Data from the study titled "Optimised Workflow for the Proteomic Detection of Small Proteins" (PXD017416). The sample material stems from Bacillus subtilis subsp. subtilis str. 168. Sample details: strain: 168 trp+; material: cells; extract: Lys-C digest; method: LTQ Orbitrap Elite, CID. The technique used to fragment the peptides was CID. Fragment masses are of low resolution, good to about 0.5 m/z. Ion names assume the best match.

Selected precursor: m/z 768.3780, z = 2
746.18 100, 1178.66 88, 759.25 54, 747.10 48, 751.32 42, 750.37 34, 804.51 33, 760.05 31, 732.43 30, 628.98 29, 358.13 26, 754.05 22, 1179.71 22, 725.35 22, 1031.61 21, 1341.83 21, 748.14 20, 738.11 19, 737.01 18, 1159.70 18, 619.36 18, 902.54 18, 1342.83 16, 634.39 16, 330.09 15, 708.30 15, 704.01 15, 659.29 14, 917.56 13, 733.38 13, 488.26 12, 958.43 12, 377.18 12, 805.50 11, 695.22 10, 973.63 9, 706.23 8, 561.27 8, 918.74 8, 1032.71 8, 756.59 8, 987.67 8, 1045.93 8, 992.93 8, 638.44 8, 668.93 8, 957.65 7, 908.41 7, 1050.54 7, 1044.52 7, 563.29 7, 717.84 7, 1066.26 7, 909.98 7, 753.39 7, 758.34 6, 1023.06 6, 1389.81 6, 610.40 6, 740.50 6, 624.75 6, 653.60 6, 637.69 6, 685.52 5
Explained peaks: 330.09 a2; 358.13 b2; 377.18 y3; 488.26 b3-NH3; 563.29 y5; 619.36 b4; 634.39 y6; 732.43 b5; 733.38 b5 isotope; 759.25 precursor-H2O²⁺; 804.51 y8; 805.50 y8 isotope; 902.54 b7; 917.56 y9; 918.74 y9 isotope; 973.63 b8; 1031.61 y10; 1032.71 y10 isotope; 1044.52 b9; 1159.70 b10; 1178.66 y11; 1179.71 y11 isotope; 1341.83 y12; 1342.83 y12 isotope; 1389.81 b12
Putative IDs: {"(cam)-HYFNIGIAADTEK": "moderate", "H(cam)YFNIGIAADTEK": "very weak"}
Protein: Dihydrolipoyllysine-residue acetyltransferase component of pyruvate dehydrogenase complex (pdhC, P21883)
Taxon: Bacillus subtilis
Observed mass: 1534.741 Da